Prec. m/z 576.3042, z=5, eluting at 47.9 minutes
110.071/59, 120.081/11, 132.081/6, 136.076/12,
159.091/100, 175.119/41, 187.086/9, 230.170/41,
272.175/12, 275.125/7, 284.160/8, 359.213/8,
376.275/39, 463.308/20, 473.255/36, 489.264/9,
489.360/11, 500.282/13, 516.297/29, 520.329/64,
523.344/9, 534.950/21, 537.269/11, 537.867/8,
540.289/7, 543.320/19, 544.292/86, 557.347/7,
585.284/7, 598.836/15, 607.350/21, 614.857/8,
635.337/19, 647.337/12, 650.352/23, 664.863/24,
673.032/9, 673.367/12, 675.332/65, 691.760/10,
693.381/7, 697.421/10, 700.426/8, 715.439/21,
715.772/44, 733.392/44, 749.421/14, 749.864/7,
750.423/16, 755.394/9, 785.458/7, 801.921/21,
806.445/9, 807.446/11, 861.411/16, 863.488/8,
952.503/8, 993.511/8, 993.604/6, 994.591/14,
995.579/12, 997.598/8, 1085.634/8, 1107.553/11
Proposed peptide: [+229.1629]-ENAMWLSTIHHDQPMK[+229.1629]PLDR [confident, 99%]
Elemental formula: C121[13C]8H203N33[15N]2O35S2
Theoretical neutral mass: 2876.4831 Da
Matched intensity: 59%
Bond coverage: 13 of 19
Neutral mass: 2876.485 Da
Residues whose order the peaks leave open: S7-I9, P14-K16, P17-D19
Peak labels: y1 175.119; y4 500.282; y7 1085.634; y7^2+ 543.320; y8^2+ 607.350; y9^2+ 664.863; y10^2+ 733.392; y10^3+ 489.264; y11^2+ 801.921; y11^3+ 534.950; y14^2+ 952.503; y14^3+ 635.337; y15^3+ 673.032; b1 359.213; b2 473.255; b3 544.292; b4 675.332; b5 861.411; y8-NH3^2+ 598.836; a3 516.297; a4 647.337; internal-HH 275.125; imm(H) 110.071; imm(W) 159.091; tag ion 230.170; y15^3+ isotope 673.367
Probably mixed in: [+229.1629]-C[+57.0215]FIVGADNVGSK[+229.1629], 3+, precursor 575.65. Ions: y1 376.275; y2 463.308; y3 520.329; b2 537.269; b3 650.352; b4 749.421; b5 806.445

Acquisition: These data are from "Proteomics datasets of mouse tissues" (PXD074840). Organism: Mus musculus. Tissue-resolved proteome and N-glycoproteome atlas of adult male and female C57BL/6N mice across many tissues. Each tissue was analysed as a TMT 11-plex set of five males and five females plus a pooled reference. Sample conditions: strain: C57BL/6N; sex: male and female mixed in TMT set. Protease for the digest: trypsin. Tandem mass spectra were obtained on Orbitrap Exploris 240 by means of HCD fragmentation.